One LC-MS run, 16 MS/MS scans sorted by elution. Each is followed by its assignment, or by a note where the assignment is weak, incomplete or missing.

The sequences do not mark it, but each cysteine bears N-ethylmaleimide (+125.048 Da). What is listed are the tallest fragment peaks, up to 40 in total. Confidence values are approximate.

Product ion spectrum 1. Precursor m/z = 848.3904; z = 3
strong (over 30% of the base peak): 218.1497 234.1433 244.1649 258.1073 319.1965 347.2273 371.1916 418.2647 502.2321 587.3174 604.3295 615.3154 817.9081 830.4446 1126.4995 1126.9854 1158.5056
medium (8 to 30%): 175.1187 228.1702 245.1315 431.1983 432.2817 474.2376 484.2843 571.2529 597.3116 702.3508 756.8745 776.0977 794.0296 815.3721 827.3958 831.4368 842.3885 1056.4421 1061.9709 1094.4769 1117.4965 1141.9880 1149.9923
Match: VKEM[Oxidation]TERLEDEEEM[Dioxidation]NAELTAK [very low]
Ions assigned: y2 at 218.1497, b2 at 228.1702, y3 at 319.1965, y4 at 432.2817, prec-H2O 3+ at 842.3885, b17 2+ at 1056.4421, y19-CH4SO 2+ at 1126.4995, y19-NH3 2+ at 1149.9923, y19 2+ at 1158.5056

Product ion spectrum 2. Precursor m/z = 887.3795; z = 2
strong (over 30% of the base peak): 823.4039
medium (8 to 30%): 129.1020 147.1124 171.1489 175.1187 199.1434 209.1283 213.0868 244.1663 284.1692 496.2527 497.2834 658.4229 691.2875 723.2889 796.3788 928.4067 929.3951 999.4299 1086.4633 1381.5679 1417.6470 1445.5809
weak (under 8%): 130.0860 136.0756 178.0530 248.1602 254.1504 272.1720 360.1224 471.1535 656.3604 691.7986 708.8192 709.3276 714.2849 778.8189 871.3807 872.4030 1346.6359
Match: VVEPDM[Oxidation]SAGFCPDHK at M+1 [high]
Ions assigned: y1-H2O at 129.1020, y1-NH3 at 130.0860, y1 at 147.1124, a2 at 171.1489, b2 at 199.1434, y2 at 284.1692, int PDM[Oxidation] at 360.1224, y4 at 496.2527, y12-H2O 2+ at 714.2849, y12 2+ at 723.2889, y13-H2O 2+ at 778.8189, y6 at 871.3807, y7 at 928.4067, y8 at 999.4299, y9 at 1086.4633, y12 at 1445.5809

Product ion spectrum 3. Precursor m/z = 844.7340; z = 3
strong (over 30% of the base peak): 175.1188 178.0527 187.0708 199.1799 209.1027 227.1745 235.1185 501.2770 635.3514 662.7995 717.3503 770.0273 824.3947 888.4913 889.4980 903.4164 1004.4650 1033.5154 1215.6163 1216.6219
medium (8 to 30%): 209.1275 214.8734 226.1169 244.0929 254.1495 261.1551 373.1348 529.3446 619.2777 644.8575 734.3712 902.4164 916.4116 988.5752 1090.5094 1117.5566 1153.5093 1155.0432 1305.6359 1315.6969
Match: IISAN[Deamidated]GCKVDNSSLTGESEPQTR [moderate] or IISANGCKVDN[Deamidated]SSLTGESEPQTR [very low]
The site of the modification is ambiguous.
Ions assigned (top candidate): y1 at 175.1188, a2 at 199.1799, b2 at 227.1745, int AN[Deamidated]G at 244.0929, y4 at 501.2770, y6 at 717.3503, y8 at 903.4164, y9 at 1004.4650, y10 at 1117.5566, y21 2+ at 1153.5093

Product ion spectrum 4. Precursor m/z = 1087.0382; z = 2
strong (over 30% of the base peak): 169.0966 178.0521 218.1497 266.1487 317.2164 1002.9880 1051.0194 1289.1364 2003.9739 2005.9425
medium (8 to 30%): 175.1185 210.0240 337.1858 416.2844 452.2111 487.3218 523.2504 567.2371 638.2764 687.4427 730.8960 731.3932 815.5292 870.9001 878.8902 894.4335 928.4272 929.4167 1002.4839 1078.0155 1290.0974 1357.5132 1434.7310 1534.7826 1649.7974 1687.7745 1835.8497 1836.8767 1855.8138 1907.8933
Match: APPAGEDTCQFDKTVAVVAK at M+1 [very high]
Ions assigned: b2 at 169.0966, y2 at 218.1497, b3 at 266.1487, y3 at 317.2164, b4 at 337.1858, y4 at 416.2844, int PPAGE at 452.2111, y5 at 487.3218, b6 at 523.2504, int PPAGED at 567.2371, b7 at 638.2764, y7 at 687.4427, y8 at 815.5292, b16 2+ at 878.8902, b17 2+ at 928.4272, y18 2+ at 1002.4839, y18 2+ 13C at 1002.9880, y19 2+ at 1051.0194, prec-NH3 2+ at 1078.0155, b12 at 1357.5132, y13 at 1534.7826, y14 at 1649.7974, y16 at 1835.8497, y18 at 2003.9739

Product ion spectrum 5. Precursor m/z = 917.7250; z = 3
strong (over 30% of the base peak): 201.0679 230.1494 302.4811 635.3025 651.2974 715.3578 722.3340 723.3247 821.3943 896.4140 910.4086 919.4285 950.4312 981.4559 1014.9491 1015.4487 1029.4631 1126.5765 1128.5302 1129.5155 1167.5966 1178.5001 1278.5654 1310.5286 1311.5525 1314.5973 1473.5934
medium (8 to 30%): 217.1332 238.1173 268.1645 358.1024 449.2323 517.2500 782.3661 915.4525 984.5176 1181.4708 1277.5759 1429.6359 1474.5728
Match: IHNLSESDCGEYVCEVSGEGGTSK at M+1 [high]
Ions assigned: y5 at 449.2323, y7 at 635.3025, y8 at 722.3340, y9 at 821.3943, b8 at 896.4140, y10 at 950.4312, y11 at 1178.5001, b10 at 1181.4708, y12 at 1277.5759, b11 at 1310.5286, b12 at 1473.5934

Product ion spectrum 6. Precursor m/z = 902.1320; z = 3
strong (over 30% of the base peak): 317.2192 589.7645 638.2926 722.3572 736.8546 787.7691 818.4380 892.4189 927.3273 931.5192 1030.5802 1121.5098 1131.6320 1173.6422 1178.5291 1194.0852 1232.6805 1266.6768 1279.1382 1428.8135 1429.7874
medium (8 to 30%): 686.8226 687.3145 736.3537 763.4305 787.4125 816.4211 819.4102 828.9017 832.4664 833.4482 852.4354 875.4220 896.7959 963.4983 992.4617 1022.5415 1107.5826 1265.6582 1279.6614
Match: CDLHRLEEGPPVTTVLTREDGLK at M+1 [very high]
Ions assigned: y3 at 317.2192, b9 2+ at 589.7645, b10 2+ at 638.2926, b11 2+ at 686.8226, b12 2+ at 736.3537, b12 2+ 13C at 736.8546, y14 2+ at 763.4305, y7 at 818.4380, b14-NH3 2+ at 828.9017, y8 at 931.5192, b7 at 992.4617, y9 at 1030.5802, b8 at 1121.5098, y10 at 1131.6320, b9 at 1178.5291, b20 2+ at 1194.0852, y11 at 1232.6805, b22 2+ at 1279.1382, y13 at 1428.8135

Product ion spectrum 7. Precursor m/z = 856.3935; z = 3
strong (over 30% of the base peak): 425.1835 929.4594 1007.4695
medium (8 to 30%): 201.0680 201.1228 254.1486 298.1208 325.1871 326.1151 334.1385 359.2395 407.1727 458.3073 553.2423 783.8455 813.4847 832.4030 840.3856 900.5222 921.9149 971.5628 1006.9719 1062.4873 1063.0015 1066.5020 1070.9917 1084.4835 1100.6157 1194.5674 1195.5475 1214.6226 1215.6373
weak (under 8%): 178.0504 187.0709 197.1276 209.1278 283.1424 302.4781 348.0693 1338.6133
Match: CPVQGLYLCGSGAHPGGGVMGAAGR at M+2 [high]
Ions assigned: int PV at 197.1276, a1 at 201.0680, a2 at 298.1208, int PVQ at 325.1871, b2 at 326.1151, b3-H2O at 407.1727, b3 at 425.1835, b4 at 553.2423, y17 2+ at 783.8455, y10 at 832.4030, y18 2+ at 840.3856, y19 2+ at 921.9149, y11 at 929.4594, y21 2+ at 1006.9719, y21 2+ 13C at 1007.4695, y22-NH3 2+ at 1062.4873, y12 at 1066.5020, y22 2+ at 1070.9917, y14 at 1194.5674, y16 at 1338.6133

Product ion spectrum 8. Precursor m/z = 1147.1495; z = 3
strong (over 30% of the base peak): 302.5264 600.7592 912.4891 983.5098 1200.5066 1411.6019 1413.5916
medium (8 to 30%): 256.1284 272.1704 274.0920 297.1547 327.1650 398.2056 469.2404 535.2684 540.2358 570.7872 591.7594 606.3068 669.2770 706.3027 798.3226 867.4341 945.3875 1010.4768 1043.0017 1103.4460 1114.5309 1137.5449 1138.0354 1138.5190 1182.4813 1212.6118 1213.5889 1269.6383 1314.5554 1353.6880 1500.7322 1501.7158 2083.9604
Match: TPGAAASGAAASSNDGNCGCLPNPGTFEECHR at M+2 [high]
Ions assigned: b3 at 256.1284, int PGAA at 297.1547, b4 at 327.1650, b5 at 398.2056, b6 at 469.2404, y3 at 540.2358, y9-H2O 2+ at 591.7594, y9 2+ at 600.7592, y4 at 669.2770, y11 2+ at 706.3027, y5 at 798.3226, y6 at 945.3875, y8 at 1103.4460, y9-H2O at 1182.4813, y9 at 1200.5066, y10 at 1314.5554, y11 at 1411.6019

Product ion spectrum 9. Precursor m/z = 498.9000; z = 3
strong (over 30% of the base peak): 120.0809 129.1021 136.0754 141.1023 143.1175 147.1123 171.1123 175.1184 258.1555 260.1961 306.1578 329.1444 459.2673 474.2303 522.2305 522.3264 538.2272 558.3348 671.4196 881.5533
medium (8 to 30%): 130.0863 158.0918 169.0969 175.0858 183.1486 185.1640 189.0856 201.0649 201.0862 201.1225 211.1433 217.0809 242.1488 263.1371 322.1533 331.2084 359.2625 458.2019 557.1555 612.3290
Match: APSW[Oxidation]IDTGLSEM[Oxidation]R [low]
Ions assigned: a2 at 141.1023, y1-NH3 at 158.0918, b2 at 169.0969, y1 at 175.1184, y2-CH4SO at 258.1555, y2 at 322.1533, b4 at 458.2019, y4-CH4SO at 474.2303, y4 at 538.2272

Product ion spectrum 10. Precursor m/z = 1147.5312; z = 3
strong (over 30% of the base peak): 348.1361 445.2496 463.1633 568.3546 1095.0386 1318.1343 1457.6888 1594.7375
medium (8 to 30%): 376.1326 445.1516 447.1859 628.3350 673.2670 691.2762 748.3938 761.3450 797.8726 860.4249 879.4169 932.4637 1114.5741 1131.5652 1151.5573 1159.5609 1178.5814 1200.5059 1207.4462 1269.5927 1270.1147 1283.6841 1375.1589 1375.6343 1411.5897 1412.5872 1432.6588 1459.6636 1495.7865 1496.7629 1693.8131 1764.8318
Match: CFSIDNPGYEPEVVAVHPGGDTVAVGGSDGNVR at M+1 [high] or CFSIDN[Deamidated]PGYEPEVVAVHPGGDTVAVGGSDGNVR [very low]
Deamidation and a 13C precursor both add about 1 Da.
Ions assigned (top candidate): a2 at 348.1361, b2 at 376.1326, b3-H2O at 445.1516, y4 at 445.2496, int PGYE at 447.1859, b3 at 463.1633, b5-H2O at 673.2670, b5 at 691.2762, y8 at 761.3450, y17 2+ at 797.8726, y9 at 860.4249, y20 2+ at 932.4637, y23 2+ at 1095.0386, y12 at 1131.5652, y24 2+ at 1159.5609, y26 2+ at 1269.5927, y27 2+ at 1318.1343, y28 2+ at 1375.1589, y29 2+ at 1432.6588, y16 at 1457.6888, y17 at 1594.7375, y18 at 1693.8131, y19 at 1764.8318

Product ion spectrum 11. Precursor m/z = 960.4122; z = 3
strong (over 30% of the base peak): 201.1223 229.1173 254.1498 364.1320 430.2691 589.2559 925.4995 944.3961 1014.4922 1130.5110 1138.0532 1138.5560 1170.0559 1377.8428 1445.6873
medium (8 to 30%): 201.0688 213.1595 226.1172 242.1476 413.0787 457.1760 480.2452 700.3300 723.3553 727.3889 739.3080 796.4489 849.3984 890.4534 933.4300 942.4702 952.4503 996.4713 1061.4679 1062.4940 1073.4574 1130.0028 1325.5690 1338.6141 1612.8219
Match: VECYDYDNDGSHDLIGTFQTTMTK at M+1 [high]
Ions assigned: a2 at 201.1223, b2 at 229.1173, b3 at 457.1760, y4 at 480.2452, y17 2+ at 933.4300, y9-H2O at 996.4713, y9 at 1014.4922, y20 2+ at 1130.0028, y20 2+ 13C at 1130.5110, y22 2+ at 1325.5690

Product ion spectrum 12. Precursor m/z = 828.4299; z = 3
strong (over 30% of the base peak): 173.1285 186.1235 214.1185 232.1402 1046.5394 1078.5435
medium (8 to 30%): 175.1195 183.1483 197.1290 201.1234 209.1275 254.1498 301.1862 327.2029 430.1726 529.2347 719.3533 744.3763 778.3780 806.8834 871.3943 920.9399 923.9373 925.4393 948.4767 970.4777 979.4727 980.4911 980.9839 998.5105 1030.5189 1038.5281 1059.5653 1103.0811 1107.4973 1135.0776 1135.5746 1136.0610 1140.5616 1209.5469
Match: NVLPVLNNLLENREM[Oxidation]QLEDGR at M+1 [high]
Ions assigned: y1 at 175.1195, a2 at 186.1235, b2 at 214.1185, y2 at 232.1402, b3 at 327.2029, int ENRE at 529.2347, y15 2+ at 923.9373, y16-CH4SO 2+ at 948.4767, y16 2+ at 980.4911, y18-CH4SO 2+ at 1046.5394, b18-H2O 2+ at 1059.5653, y18 2+ at 1078.5435, y19-CH4SO 2+ at 1103.0811, y19 2+ at 1135.0776, y19 2+ 13C at 1135.5746

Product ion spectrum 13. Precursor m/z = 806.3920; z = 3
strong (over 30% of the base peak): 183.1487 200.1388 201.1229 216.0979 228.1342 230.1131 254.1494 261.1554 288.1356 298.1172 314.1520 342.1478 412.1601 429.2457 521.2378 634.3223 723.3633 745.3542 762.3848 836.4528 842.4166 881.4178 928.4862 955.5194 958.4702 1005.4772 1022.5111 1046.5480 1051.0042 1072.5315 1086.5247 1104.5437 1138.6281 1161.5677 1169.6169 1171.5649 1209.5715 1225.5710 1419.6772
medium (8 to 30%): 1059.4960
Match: EWNILCITDVVYNHTAANSK at M+1 [high]
Ions assigned: a2 at 288.1356, b2-H2O at 298.1172, b3-H2O at 412.1601, y8 at 842.4166, y9 at 1005.4772, y18 2+ at 1051.0042, y10-H2O at 1086.5247, y10 at 1104.5437, y13 at 1419.6772

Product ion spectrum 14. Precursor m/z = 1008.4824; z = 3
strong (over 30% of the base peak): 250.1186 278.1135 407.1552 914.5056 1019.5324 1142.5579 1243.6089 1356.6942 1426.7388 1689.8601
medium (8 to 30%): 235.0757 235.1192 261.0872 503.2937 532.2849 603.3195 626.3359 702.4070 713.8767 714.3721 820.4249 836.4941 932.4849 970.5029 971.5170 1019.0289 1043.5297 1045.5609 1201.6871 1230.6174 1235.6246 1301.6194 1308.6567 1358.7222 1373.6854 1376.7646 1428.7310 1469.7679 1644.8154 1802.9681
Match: NYEFMWN[Deamidated]PHLGYILTCPSNLGTGLR at M+1 [moderate] or NYEFMWNPHLGYILTCPSNLGTGLR at M+2 [very low]
Deamidation and a 13C precursor both add about 1 Da.
Ions assigned (top candidate): int PH at 235.1192, a2 at 250.1186, b2-NH3 at 261.0872, b2 at 278.1135, b3 at 407.1552, y5 at 503.2937, y9 at 914.5056, y17 2+ at 970.5029, y18 2+ at 1019.0289, y18 2+ 13C at 1019.5324, y10 at 1142.5579, y11 at 1243.6089, y12 at 1356.6942, y13 at 1469.7679, y15 at 1689.8601

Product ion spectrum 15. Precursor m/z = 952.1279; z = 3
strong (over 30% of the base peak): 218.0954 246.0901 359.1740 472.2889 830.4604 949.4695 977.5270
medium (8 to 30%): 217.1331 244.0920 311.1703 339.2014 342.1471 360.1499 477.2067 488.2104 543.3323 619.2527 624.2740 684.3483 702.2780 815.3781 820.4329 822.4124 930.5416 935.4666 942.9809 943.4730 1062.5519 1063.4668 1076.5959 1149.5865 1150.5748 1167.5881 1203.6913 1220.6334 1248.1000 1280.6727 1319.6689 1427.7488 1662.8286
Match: NMIPFDQMTIDDLNEVFPETKLDK at M+1 [high]
Ions assigned: a2 at 218.0954, int DQ at 244.0920, b2 at 246.0901, b3-NH3 at 342.1471, b3 at 359.1740, int PFDQ at 488.2104, int PFDQM at 619.2527, y7 at 830.4604, y8 at 977.5270, y9 at 1076.5959, y21 2+ at 1248.1000, y11 at 1319.6689, y14 at 1662.8286

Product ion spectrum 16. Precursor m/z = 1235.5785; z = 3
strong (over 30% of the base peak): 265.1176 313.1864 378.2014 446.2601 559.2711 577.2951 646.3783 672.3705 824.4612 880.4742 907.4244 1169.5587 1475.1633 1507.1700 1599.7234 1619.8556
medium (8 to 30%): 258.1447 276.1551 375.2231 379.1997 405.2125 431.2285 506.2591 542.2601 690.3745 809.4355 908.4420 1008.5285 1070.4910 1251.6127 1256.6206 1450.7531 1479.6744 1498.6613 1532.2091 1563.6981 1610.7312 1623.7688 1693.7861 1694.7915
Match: TYLQALPYFDRLDYVSM[Oxidation]MCNEQAYSLAVEK at M+2 [high] or TYLQALPYFDRLDYVSMM[Oxidation]CNEQAYSLAVEK at M+2 [very low]
The site of the modification is ambiguous.
Ions assigned (top candidate): y2-H2O at 258.1447, b2 at 265.1176, y2 at 276.1551, int LQA at 313.1864, y3 at 375.2231, b3 at 378.2014, int YLQ at 405.2125, y4 at 446.2601, b4 at 506.2591, b5 at 577.2951, y6 at 646.3783, b6-H2O at 672.3705, b6 at 690.3745, y7 at 809.4355, y8 at 880.4742, y9 at 1008.5285, y11 at 1251.6127, y24-CH4SO 2+ at 1475.1633, y12 at 1479.6744, y24-NH3 2+ at 1498.6613, y24 2+ at 1507.1700, y25 2+ at 1563.6981, y13 at 1610.7312

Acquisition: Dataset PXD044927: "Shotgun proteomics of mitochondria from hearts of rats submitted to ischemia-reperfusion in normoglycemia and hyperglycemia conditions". The sample derives from Rattus norvegicus. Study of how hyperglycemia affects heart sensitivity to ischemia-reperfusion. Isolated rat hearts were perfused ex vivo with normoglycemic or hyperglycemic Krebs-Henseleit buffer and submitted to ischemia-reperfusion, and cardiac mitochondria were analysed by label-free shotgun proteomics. Conditions of this sample: material: cardiac mitochondria; treatment: ex vivo ischemia-reperfusion; medium: hyperglycemic Krebs-Henseleit buffer. Proteins were digested with trypsin. Acquisition instrument: Q Exactive HF.